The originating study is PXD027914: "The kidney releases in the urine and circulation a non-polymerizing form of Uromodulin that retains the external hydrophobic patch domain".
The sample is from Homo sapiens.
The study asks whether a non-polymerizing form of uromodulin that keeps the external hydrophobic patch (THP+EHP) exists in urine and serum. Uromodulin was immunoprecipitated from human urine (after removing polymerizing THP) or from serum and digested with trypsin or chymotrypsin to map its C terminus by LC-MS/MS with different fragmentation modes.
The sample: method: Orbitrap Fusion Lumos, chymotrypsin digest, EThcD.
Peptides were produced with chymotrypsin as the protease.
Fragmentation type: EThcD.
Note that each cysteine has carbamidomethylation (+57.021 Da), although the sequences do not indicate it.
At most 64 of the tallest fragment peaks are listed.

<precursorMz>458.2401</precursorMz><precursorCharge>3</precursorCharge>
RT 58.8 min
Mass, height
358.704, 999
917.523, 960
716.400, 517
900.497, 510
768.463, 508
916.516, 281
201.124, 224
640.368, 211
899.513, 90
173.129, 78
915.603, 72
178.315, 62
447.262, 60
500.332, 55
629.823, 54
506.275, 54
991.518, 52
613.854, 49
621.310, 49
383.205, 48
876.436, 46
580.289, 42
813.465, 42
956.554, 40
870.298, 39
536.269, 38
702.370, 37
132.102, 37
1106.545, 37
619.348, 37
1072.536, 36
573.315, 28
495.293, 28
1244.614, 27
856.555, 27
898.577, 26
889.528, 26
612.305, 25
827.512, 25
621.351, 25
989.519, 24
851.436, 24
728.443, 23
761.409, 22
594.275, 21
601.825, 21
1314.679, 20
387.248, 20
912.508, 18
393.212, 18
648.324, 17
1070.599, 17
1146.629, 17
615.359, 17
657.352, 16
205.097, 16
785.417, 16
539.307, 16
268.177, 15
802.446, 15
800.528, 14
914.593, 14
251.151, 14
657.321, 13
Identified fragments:
132.102: y(1) +L
851.436: y(7)
991.518: z(8)
1106.545: z(9) +D
251.151: b(2) +LH
621.310: b(10)²⁺
268.177: c(2) +LH
383.205: c(3) +D
539.307: c(4) +R
702.370: c(5) +Y
912.508: c(7) +LP
1072.536: c(8) +C
580.289: c(9)²⁺ +S
629.823: c(10)²⁺ +V
989.519: y(8)-H2O
1244.614: z(10)+H
612.305: b(10)-H2O²⁺
Potential peptides: {"LHDRYLPCSVL": "highly likely"}
Formula: C61H97N17O17S | Backbone bonds with an ion: 8 of 10 | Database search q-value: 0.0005 | Protein: Kallistatin (SERPINA4, P29622) | Protein positions: 256-266 | Protein's organism: Homo sapiens